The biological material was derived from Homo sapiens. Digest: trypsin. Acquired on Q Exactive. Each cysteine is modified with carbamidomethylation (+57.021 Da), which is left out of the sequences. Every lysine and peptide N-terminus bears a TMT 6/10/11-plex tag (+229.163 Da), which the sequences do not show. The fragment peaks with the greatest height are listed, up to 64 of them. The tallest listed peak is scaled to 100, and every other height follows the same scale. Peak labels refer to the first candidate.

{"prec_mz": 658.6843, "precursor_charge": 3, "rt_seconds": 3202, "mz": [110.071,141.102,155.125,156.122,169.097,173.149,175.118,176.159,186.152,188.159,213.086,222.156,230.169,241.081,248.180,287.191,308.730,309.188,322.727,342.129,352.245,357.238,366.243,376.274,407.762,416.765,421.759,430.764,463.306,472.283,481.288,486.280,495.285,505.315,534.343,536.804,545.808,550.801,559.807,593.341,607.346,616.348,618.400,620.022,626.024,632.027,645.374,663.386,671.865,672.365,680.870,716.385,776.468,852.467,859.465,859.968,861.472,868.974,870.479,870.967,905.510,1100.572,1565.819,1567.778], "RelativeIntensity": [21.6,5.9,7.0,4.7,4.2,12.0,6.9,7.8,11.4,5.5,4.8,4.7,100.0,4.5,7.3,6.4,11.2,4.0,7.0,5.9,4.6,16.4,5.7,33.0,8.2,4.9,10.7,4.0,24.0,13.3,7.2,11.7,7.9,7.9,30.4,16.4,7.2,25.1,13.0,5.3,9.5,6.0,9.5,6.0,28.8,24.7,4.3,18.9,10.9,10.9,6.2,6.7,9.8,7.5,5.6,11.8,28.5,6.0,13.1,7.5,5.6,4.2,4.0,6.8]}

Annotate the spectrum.
376.274 -> y1; 463.306 -> y2; 534.343 -> y3; 663.386 -> y4; 776.468 -> y5; 905.510 -> y6; 287.191 -> b1; 322.727 -> b2^2+; 645.374 -> y4-H2O; 357.238 -> b3-H3PO4^2+; 421.759 -> b4-H3PO4^2+; 486.280 -> b5-H3PO4^2+; 550.801 -> b6-H3PO4^2+; 607.346 -> b7-H3PO4^2+; 671.865 -> b8-H3PO4^2+; 626.024 -> p-H3PO4^3+; 230.169 -> whole tag; 672.365 -> b8-H3PO4^2+ iso1

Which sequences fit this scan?
#1 GKS(+79.97)EEELEASK, 0.99

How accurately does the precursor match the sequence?
The computed m/z is 658.6848; the error is therefore -0.8 ppm.

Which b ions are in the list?
b1 and b2.

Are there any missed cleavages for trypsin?
Yes: after K2 (1 in all).

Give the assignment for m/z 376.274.
The ion observed at m/z 376.274 is y1. It represents the last residue (K), charge 1+.